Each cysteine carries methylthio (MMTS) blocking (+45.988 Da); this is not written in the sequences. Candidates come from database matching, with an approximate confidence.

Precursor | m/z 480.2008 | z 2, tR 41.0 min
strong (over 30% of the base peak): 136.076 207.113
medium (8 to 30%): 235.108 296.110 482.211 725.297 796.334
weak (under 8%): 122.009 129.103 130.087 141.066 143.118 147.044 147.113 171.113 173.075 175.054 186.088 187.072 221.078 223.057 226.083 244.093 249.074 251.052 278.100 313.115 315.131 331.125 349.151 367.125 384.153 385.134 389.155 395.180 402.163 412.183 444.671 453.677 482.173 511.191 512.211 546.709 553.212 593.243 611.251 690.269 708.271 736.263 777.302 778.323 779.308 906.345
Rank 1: YANESVCK
Match probability: 0.99
Modifications: only the fixed ones
Chemical formula: C39H62N10O14S2
Mass error: -1.9 ppm
Matched intensity: 82%
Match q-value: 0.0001
Protein match: Ras-related protein RABD1 (RABD1, Q9ZRE2)
Protein positions: 109-116
Protein's organism: Arabidopsis thaliana
Peaks accounted for: [(129.103, "y1-H2O"), (130.087, "y1-NH3"), (136.076, "imm Y"), (147.113, "y1"), (186.088, "int AN"), (207.113, "a2"), (221.078, "int VC-CO"), (226.083, "int NE-H2O"), (235.108, "b2"), (244.093, "int NE"), (249.074, "int VC"), (278.100, "y2-H2O"), (296.110, "y2"), (313.115, "int NES-H2O"), (315.131, "int ANE"), (331.125, "int NES"), (349.151, "b3"), (395.180, "y3"), (402.163, "int ANES"), (482.211, "y4"), (593.243, "y5-H2O"), (611.251, "y5"), (708.271, "y6-NH3"), (725.297, "y6"), (778.323, "y7-H2O"), (779.308, "y7-NH3"), (796.334, "y7")]

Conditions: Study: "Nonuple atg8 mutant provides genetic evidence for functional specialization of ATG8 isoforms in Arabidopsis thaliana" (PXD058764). The sample under study is from Arabidopsis thaliana. Conditions of this sample: strain: Col-0; material: seedlings, 7-day-old; extract: streptavidin pull-down of biotinylated proteins, on-bead trypsin digest. Digestion enzyme: trypsin. Acquisition details: instrument Orbitrap Exploris 480, fragmentation HCD.